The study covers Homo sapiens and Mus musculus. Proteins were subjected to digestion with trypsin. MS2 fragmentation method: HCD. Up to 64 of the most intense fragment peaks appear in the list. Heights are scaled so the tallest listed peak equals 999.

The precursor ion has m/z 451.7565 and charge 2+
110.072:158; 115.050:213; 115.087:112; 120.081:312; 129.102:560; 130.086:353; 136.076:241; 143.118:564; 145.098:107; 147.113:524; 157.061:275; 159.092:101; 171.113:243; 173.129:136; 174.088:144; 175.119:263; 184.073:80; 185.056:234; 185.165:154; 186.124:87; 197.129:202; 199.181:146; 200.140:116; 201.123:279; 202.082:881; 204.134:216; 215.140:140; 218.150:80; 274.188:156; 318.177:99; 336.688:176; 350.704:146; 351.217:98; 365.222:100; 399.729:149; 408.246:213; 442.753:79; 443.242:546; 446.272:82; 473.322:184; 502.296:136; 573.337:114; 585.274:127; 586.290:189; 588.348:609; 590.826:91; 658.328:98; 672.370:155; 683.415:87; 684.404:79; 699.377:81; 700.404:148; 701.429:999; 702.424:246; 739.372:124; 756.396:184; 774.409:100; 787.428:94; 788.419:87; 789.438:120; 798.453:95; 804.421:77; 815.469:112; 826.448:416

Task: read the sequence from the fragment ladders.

The precursor appears at m/z 451.7565 with charge 2+; its neutral mass is 901.498 Da.

The y ions, taken from the C-terminus, build up from water plus a proton (19.018):
y1 147.113: +128.095 = K
y2 204.134: +57.021 = G
y4 473.322: +269.188 = a gap that fits L/I + R (order open)
y5 588.348: +115.026 = D
y6 701.429: +113.081 = L/I
y7 815.469: +114.040 = N
Beyond the last y ion, up to the whole peptide (MH+): 87.04 = S

Stepping through the b ions from the N-terminus, beginning from a proton (1.007):
b2 202.082: +201.075 = a gap that fits N + S (order open)
b(n) 586.290: +384.208 = an unread stretch
b(n) 699.377: +113.087 = L/I
b(n) 756.396: +57.019 = G
(MH+ - H2O) less the final b ion: 128.10 = K

Joining the ladders at b 586.290 and y 473.322: 156.10 = R

The matched sequence, SNLDRLGK, has a theoretical mass of 901.498 Da. These steps cannot tell L from I.

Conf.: 0.99
What each peak is: y1 +K (147.113); y2 +G (204.134); y4 +RL (473.322); y5 +D (588.348); y6 +L (701.429); y6^2+ (351.217); y7 +N (815.469); y7^2+ (408.246); b2 +SN (202.082); b5 +LDR (586.290); b6 +L (699.377); b7 +G (756.396); y1-H2O (129.102); y1-NH3 (130.086); y2-H2O (186.124); y6-H2O (683.415); y6-NH3 (684.404); y7-NH3 (798.453); y7-NH3^2+ (399.729); b2-H2O (184.073); b2-NH3 (185.056); b7-NH3 (739.372); a2 (174.088); precursor-H2O^2+ (442.753); precursor-NH3^2+ (443.242); internal LG-CO (143.118); internal LG (171.113)